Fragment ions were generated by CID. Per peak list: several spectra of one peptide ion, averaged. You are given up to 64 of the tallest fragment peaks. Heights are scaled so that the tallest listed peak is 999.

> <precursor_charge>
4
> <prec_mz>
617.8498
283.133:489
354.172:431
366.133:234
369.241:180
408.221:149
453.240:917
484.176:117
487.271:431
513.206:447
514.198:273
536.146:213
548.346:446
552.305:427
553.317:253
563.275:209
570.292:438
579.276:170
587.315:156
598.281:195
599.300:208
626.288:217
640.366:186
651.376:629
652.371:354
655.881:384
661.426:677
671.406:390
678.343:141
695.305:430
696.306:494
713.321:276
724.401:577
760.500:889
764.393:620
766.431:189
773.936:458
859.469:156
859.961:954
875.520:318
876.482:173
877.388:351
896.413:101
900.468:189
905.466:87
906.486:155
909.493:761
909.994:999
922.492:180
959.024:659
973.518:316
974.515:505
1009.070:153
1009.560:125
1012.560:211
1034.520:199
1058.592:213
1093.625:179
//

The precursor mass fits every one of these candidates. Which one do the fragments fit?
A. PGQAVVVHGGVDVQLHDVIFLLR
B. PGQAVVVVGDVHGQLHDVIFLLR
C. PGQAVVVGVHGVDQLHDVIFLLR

PGQAVVVVGDVHGQLHDVIFLLR, labeled B. The b and y ions that match come to 15 for A, 20 for B and 15 for C.

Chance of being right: 99%
Explained peaks:
548.346	y4
661.426	y5 +I
760.500	y6 +V
875.520	y7 +D
1012.560	y8 +H
655.881	y11^2+ +GQL
724.401	y12^2+ +H
773.936	y13^2+ +V
859.961	y15^2+ +GD
909.493	y16^2+ +V
959.024	y17^2+ +V
1093.625	y20^2+ +AVV
283.133	b3 +PGQ
354.172	b4 +A
453.240	b5 +V
552.305	b6 +V
651.376	b7 +V
922.492	b10 +VGD
570.292	b17^3+
1034.520	b20^2+ +VIF
900.468	y16-H2O^2+
905.466	b10-NH3
369.241	int. AVVV
553.317	b6 isotope
652.371	b7 isotope
909.994	y16^2+ isotope